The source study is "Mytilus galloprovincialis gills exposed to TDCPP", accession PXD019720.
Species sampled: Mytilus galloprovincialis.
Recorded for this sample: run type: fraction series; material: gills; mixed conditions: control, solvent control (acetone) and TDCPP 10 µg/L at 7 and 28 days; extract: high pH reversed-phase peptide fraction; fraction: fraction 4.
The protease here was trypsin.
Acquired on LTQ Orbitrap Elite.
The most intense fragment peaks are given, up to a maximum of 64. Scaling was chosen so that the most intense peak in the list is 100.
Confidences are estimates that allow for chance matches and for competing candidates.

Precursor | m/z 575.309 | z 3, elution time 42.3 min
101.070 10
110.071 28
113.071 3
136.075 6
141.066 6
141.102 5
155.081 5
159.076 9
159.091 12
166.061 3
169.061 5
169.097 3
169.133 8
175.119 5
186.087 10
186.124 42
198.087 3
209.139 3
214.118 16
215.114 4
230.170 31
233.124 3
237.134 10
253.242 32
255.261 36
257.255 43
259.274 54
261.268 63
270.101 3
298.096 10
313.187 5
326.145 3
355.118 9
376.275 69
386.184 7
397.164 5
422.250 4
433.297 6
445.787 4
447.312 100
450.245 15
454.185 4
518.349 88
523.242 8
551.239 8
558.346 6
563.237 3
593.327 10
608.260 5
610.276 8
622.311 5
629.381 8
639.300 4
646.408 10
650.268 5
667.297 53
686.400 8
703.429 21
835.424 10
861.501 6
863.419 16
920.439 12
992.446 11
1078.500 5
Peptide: NVVHC[Carbamidomethyl]GPVGTGQAAK[TMT6plex]
Match confidence: near certain
Modified residues: carbamidomethylation on C5 and a TMT 6/10/11-plex tag on K15
Calculated monoisotopic mass: 1722.9038 Da
Intensity explained: 64%
Bonds covered: 12 of 14
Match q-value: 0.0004
Protein: 3-hydroxyisobutyrate dehydrogenase (MGAL_10B085375, A0A8B6EHW7)
Protein positions: 199-213
Neutral mass: 1722.905 Da
Assigned peaks: 376.275 [y1] | 447.312 [y2] | 518.349 [y3] | 646.408 [y4] | 703.429 [y5] | 861.501 [y7] | 214.118 [b2] | 313.187 [b3] | 450.245 [b4] | 610.276 [b5] | 667.297 [b6] | 863.419 [b8] | 920.439 [b9] | 1078.500 [b11] | 639.300 [b13++] | 629.381 [y4-NH3] | 686.400 [y5-NH3] | 422.250 [y7-H2O++] | 650.268 [b6-NH3] | 186.124 [a2] | 835.424 [a8] | 141.066 [internal GT-H2O] | 155.081 [internal GP] | 159.076 [internal GT] | 186.087 [internal GQ] | 209.139 [internal VH-CO] | 237.134 [internal VH] | 270.101 [internal HC[Carbamidomethyl]-CO] | 298.096 [internal HC[Carbamidomethyl]] | 355.118 [internal HC[Carbamidomethyl]G] | 397.164 [internal VHC[Carbamidomethyl]] | 454.185 [internal VHC[Carbamidomethyl]G] | 101.070 [immonium Q] | 110.071 [immonium H] | 230.170 [tag ion]